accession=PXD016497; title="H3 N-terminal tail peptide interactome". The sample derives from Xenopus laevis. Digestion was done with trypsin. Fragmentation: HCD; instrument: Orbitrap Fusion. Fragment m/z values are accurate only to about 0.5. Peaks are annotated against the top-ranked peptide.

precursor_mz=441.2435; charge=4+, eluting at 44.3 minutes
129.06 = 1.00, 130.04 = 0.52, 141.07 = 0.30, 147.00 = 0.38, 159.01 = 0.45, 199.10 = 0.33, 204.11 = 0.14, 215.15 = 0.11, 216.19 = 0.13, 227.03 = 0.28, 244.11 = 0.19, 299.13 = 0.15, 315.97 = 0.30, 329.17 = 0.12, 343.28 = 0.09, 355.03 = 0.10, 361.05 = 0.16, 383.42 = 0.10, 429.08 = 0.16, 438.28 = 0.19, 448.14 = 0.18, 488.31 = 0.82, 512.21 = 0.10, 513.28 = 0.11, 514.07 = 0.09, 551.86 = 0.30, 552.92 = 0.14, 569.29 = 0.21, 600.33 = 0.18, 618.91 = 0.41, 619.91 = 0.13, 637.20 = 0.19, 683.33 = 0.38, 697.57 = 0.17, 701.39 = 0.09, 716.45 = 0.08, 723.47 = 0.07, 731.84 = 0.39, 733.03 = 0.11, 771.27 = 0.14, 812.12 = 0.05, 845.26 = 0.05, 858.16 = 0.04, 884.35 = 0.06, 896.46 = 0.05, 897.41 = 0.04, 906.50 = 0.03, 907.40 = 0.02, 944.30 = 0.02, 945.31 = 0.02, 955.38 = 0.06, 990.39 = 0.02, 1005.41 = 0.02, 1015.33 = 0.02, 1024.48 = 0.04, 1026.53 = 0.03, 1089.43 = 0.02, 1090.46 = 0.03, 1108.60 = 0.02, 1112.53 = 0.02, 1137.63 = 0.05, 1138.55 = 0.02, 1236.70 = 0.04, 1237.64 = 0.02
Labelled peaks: {"147.00": "y1", "204.11": "y2", "896.46": "y7", "1024.48": "y8", "1137.63": "y9", "569.29": "y9 2+", "1236.70": "y10", "618.91": "y10 2+", "683.33": "y11 2+", "731.84": "y12 2+", "488.31": "y12 3+", "199.10": "b4 2+", "512.21": "b9 2+", "129.06": "y1-H2O", "697.57": "b12-H2O 2+", "1138.55": "y9 13C", "1237.64": "y10 13C"}
Likeliest peptide: LADPEVLKRPEYFGK
Match probability: 0.99
Also possible: none close
Modified residues: none | Elemental formula: C82H128N20O23 | Monoisotopic mass: 1760.9461 Da | Precursor error: -0.7 ppm | Intensity explained: 44% | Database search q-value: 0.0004 | Measured neutral mass: 1760.945 Da | Residues whose order the peaks leave open: L1-D3, P10-F13